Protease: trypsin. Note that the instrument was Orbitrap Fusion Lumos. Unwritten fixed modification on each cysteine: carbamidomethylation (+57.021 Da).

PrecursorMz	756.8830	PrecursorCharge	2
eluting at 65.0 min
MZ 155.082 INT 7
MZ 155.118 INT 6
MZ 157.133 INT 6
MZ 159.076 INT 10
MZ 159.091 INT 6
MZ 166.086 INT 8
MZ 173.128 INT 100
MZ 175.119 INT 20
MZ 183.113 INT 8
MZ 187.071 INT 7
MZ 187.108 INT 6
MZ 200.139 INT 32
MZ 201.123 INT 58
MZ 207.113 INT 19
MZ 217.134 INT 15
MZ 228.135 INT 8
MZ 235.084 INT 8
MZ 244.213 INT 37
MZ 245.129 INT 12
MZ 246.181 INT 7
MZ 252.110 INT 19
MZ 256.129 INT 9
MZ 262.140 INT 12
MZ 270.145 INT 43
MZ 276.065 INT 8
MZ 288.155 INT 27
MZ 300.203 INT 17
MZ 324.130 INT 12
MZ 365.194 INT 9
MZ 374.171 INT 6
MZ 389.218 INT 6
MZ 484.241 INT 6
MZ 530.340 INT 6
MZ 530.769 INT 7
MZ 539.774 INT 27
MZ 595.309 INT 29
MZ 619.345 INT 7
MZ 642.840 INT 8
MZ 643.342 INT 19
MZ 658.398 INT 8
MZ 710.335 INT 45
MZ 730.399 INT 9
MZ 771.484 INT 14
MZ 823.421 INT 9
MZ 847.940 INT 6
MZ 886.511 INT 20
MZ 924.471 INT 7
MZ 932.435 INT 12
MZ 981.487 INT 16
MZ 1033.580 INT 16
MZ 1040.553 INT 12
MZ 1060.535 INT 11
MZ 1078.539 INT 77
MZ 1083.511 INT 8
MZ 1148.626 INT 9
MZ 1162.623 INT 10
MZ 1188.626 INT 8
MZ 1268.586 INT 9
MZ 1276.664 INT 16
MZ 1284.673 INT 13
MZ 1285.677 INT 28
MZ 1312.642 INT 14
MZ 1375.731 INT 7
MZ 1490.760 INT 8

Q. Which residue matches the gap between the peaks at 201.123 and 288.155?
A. The separation is 87.032, consistent with serine (S) at residue mass 87.032.

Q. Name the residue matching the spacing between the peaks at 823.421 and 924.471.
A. Between the peaks lies a gap of 101.050, matching threonine (T), for which the residue mass is 101.048.

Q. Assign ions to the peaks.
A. {"y2 +DK": 262.140, "y5 +GYI": 595.309, "y6 +N[Deamidated]": 710.335, "y7 +I": 823.421, "y8 +T": 924.471, "y9 +G": 981.487, "y10 +P": 1078.539, "y10++": 539.774, "y12 +SF": 1312.642, "b2 +TV": 201.123, "b3 +S": 288.155, "y10-H2O": 1060.535, "y10-H2O++": 530.769, "b2-H2O": 183.113, "b3-H2O": 270.145, "a2": 173.128, "PG internal": 155.082, "GT internal": 159.076, "VS internal": 187.108, "FP-CO internal": 217.134, "FP internal": 245.129, "PGT internal": 256.129, "PGTIN[Deamidated] internal": 484.241}

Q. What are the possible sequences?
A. TVSFPGTIN[Deamidated]GYIDK
P(correct): 0.99

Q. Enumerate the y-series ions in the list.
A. y2, y5, y6, y7, y8, y9, y10 and y12.